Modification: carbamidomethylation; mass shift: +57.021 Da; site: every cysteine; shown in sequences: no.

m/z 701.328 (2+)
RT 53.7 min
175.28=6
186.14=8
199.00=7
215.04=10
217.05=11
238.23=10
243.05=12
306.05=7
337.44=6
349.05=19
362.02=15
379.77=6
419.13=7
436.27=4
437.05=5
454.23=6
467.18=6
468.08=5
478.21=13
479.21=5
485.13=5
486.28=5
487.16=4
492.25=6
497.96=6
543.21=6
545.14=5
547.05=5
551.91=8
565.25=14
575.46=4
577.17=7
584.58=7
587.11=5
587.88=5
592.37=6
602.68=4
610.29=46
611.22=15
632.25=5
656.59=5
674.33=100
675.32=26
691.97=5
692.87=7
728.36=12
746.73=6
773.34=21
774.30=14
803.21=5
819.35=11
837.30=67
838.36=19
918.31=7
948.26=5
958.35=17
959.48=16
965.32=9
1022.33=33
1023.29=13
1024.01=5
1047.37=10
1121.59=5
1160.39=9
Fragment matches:
  175.28 y1
  199.00 b2-H2O
  217.05 b2
  362.02 b3-H2O
  419.13 b4-H2O
  437.05 b4
  478.21 y4
  479.21 y4+i
  547.05 b5-H2O
  565.25 b5
  577.17 y5
  674.33 y6
  675.32 y6+i
  728.36 b6
  819.35 y7-H2O
  837.30 y7
  838.36 y7+i
  965.32 y8
  1022.33 y9
  1023.29 y9+i
Best hit: DTYGQYPVGM(ox)VR - 0.99
Mods: oxidation on M10 | Molecular formula: C61H92N16O20S | Calculated mass: 1400.6395 Da | Share of listed intensity explained: 50% | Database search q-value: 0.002 | Protein: Acetylornithine aminotransferase (argD, D6GTY0) | Location: 21-32 | Taxon: Filifactor alocis | Neutral mass: 1400.641 Da | Order not shown by the fragments: D1-T2, G9-V11

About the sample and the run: The origin of the sample is Filifactor alocis. Recorded for this sample: material: cells; medium: fastidious anaerobe agar; time: 3 days; extract: tryptic digest (PreOmics iST). For digestion, trypsin was used. Instrument: Orbitrap Fusion, HCD. Low-resolution MS/MS; allow 0.5 m/z on fragment masses.